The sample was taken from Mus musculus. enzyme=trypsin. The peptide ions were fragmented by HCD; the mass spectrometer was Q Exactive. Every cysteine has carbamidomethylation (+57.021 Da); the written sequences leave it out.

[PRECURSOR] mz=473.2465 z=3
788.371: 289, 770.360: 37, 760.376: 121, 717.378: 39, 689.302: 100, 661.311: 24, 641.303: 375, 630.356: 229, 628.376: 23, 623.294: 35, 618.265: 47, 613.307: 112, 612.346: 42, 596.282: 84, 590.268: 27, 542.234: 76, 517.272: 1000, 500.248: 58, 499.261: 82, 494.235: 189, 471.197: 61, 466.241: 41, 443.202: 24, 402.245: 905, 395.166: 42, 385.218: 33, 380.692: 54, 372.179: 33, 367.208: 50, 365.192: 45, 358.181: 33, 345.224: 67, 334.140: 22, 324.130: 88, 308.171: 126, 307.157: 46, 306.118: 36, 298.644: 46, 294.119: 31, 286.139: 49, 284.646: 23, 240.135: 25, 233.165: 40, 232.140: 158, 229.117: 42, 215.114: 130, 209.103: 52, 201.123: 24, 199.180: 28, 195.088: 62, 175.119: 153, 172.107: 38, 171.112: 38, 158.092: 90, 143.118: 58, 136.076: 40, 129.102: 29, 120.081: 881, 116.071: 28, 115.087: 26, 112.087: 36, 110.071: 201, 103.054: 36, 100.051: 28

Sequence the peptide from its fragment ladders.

Charge 3+ and m/z 473.2465 put the neutral mass of the precursor at 1416.718 Da.

y series, reading in from the C-terminus, initial value water plus a proton (19.018):
y1 175.119: +156.101 = R
y2 232.140: +57.021 = G
y3 345.224: +113.084 = L/I
y4 402.245: +57.021 = G
y5 517.272: +115.027 = D
y6 630.356: +113.084 = L/I
Intact peptide (MH+) less the final y ion: 787.37 = unidentified residues

The b ladder begins at 1.007 (a proton) and is read from the N-terminus:
b2 171.112: +170.105 = a mass that would fit A + V, or G + L/I
b3 308.171: +137.059 = H
b4 365.192: +57.021 = G
b5 494.235: +129.043 = E
b6 641.303: +147.068 = F
b7 788.371: +147.068 = F

Result: {170.105}HGEFFLDGLGR, incomplete where a mass is shown. L = Leu or Ile.

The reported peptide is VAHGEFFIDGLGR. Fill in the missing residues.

- VA: calculated 170.106, observed 170.105
Its calculated mass is 1416.715 Da, and the precursor gives 1416.718.

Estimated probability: 0.99
Annotation: immonium H (110.071); immonium R-NH3 (112.087); immonium F (120.081); a2+ (143.118); y1-NH3+ (158.092); b2+ (171.112); y1+ (175.119); int HG (195.088); int ID-CO (201.123); int AH (209.103); y2-NH3+ (215.114); int ID (229.117); y2+ (232.140); int IDG (286.139); int HGE-H2O (306.118); b3+ (308.171); int HGE (324.130); int GEF (334.140); y3+ (345.224); b4+ (365.192); y4-NH3+ (385.218); int AHGE (395.166); y4+ (402.245); a5+ (466.241); int HGEF (471.197); b5+ (494.235); y5-H2O+ (499.261); y5-NH3+ (500.248); y5+ (517.272); y6-H2O+ (612.346); b12-H2O++ (613.307); b6-H2O+ (623.294); y6+ (630.356); b6+ (641.303); a7+ (760.376); b7-H2O+ (770.360); b7+ (788.371)